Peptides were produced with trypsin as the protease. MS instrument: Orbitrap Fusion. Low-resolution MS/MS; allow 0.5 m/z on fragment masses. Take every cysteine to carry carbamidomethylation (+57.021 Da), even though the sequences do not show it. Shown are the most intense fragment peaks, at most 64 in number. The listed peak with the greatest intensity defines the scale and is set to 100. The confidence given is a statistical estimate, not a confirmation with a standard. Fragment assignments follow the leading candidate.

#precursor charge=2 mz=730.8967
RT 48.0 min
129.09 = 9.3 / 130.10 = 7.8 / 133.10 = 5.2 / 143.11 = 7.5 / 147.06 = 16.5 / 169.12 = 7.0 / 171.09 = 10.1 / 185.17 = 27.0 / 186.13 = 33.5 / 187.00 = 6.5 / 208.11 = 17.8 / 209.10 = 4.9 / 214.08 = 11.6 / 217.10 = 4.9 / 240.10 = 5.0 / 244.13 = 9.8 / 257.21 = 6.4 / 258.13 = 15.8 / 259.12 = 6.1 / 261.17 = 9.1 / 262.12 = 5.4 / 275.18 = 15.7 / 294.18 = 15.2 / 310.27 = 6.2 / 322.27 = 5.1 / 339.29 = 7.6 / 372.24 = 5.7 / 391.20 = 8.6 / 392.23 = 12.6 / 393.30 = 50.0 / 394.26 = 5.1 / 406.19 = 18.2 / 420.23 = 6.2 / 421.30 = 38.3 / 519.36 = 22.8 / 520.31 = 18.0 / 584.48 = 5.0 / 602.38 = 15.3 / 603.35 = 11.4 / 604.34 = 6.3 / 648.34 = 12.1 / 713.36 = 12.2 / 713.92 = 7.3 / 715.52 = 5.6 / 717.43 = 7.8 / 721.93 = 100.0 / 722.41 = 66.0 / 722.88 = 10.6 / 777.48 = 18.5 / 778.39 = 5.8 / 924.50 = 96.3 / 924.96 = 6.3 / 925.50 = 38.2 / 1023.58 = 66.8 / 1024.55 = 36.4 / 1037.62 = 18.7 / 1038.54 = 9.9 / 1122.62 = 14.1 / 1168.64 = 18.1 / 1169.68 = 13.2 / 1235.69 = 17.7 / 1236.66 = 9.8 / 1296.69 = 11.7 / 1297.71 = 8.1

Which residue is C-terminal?
Residue: lysine (K).

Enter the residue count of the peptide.
Residues: 12.

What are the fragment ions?
y1 +K 147.06
y2 +Q 275.18
y3 +M 406.19
y5 +EL 648.34
y6 +E 777.48
y7 +F 924.50
y8 +V 1023.58
y9 +V 1122.62
y10 +L 1235.69
b3 +QPL 339.29
y1-H2O 129.09
y2-H2O 257.21
y2-NH3 258.13
b2-H2O 208.11
b3-NH3 322.27
b4-H2O 420.23
b4-NH3 421.30
b9-H2O 1037.62
b10-H2O 1168.64
b11-H2O 1296.69
y4 or b5-H2O 519.36
parent-H2O++ 721.93
y6 M+1 778.39
y8 M+1 1024.55
b10-H2O M+1 1169.68
y10 M+1 1236.66

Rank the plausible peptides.
QPLVVFEELMQK (99%)

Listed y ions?
y1, y2, y3, y5, y6, y7, y8, y9 and y10.

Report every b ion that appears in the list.
b3.

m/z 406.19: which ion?
It is y3 at m/z 406.19: the last 3 residues (MQK), charge 1+.